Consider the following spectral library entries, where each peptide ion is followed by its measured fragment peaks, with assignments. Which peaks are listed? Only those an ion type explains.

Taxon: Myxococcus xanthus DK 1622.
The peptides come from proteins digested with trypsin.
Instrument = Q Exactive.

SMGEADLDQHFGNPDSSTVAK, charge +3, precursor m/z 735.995
159.0764/10 = int. GE-CO
187.0713/25 = int. GE
191.0849/100 = a2
201.1237/9 = y2-NH3
218.1497/22 = y2
219.0797/39 = b2
258.1087/10 = int. GEA
276.1010/19 = b3
317.2178/7 = y3
418.2657/7 = y4
592.3293/22 = y6
630.3081/7 = y12 2+
685.3264/7 = y13-H2O 2+
685.8211/10 = y13-NH3 2+
751.8477/7 = y14 2+
752.3453/7 = y14 2+ isotope
804.4092/29 = y8
808.3833/12 = y15 2+
865.8982/12 = y16 2+
901.4248/18 = y17 2+
975.4747/25 = y10
994.4523/40 = y19 2+
1122.5457/24 = y11
1259.5963/16 = y12
Est. probability: 0.99

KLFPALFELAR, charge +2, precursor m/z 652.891
101.1079/14 = a1
102.0554/4 = immonium E
120.0811/26 = immonium F
141.1025/4 = int. PA-CO
158.0927/3 = y1-NH3
169.0971/7 = int. PA
175.1190/18 = y1
185.1290/3 = int. AL
215.1390/7 = int. EL-CO
217.1343/5 = int. FP-CO
224.1759/8 = b2-H2O
225.1598/5 = b2-NH3
242.1863/10 = b2
243.1338/5 = int. EL
245.1298/4 = int. FP
282.1813/4 = int. PAL
316.1646/3 = int. FPA
359.2406/4 = y3
361.2591/9 = a3
371.2441/18 = b3-H2O
372.2266/4 = b3-NH3
389.2548/20 = b3
458.7664/18 = y8 2+
532.3005/10 = y9 2+
539.3301/6 = b5-H2O
558.2917/3 = int. PALFE
635.3510/10 = y5
748.4362/9 = y6
819.4749/11 = y7
916.5247/100 = y8
1063.5938/37 = y9
1176.6777/15 = y10
Est. probability: 0.99

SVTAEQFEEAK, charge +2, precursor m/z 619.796
101.0715/9 = immonium Q
120.0811/7 = immonium F
129.1027/20 = y1-H2O
130.0864/9 = y1-NH3
147.1128/25 = y1
159.1129/100 = a2
187.1078/40 = b2
201.1233/7 = y2-NH3
218.1502/11 = y2
270.1445/9 = b3-H2O
288.1546/10 = b3
329.1819/5 = y3-H2O
341.1807/7 = b4-H2O
347.1942/6 = y3
476.2341/7 = y4
623.3082/13 = y5
751.3569/9 = y6
862.3927/5 = y7-H2O
880.4050/22 = y7
951.4409/15 = y8
1052.4929/29 = y9
Est. probability: 0.99

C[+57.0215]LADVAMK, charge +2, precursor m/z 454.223
72.0816/37 = immonium V
84.0815/30 = immonium K-NH3
86.0971/100 = immonium L/I
88.0401/4 = immonium D
104.0533/9 = immonium M
129.1024/37 = y1-H2O
130.0864/15 = y1-NH3
133.0431/19 = a1
147.1128/24 = y1
246.1270/61 = a2
260.1426/3 = y2-H2O
274.1219/7 = b2
278.1532/14 = y2
286.1391/10 = int. ADV
345.1617/3 = b3
349.1906/10 = y3
357.1769/9 = int. ADVA
448.2591/10 = y4
563.2872/5 = y5
634.3231/24 = y6
747.4011/3 = y7
Est. probability: 0.99

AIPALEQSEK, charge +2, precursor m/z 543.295
84.0451/4 = immonium E-H2O
84.0816/14 = immonium K-NH3
86.0971/76 = immonium L/I
101.0715/6 = immonium Q
102.0556/6 = immonium E
129.1024/22 = y1-H2O
130.0865/12 = y1-NH3
141.1023/53 = int. PA-CO
147.1129/17 = y1
157.1336/83 = a2
169.0971/63 = int. PA
185.1286/20 = b2
215.1392/9 = int. LE-CO
243.1340/2 = int. LE
282.1808/15 = b3
363.1869/8 = y3
411.2238/8 = int. PALE
442.7249/2 = y8-NH3 2+
451.2350/100 = y8 2+
491.2458/10 = y4
539.2839/5 = int. PALEQ
602.2818/4 = y5-H2O
620.2868/20 = y5
626.3122/4 = int. PALEQS
733.3727/48 = y6
804.4101/41 = y7
901.4634/39 = y8
Est. probability: 0.99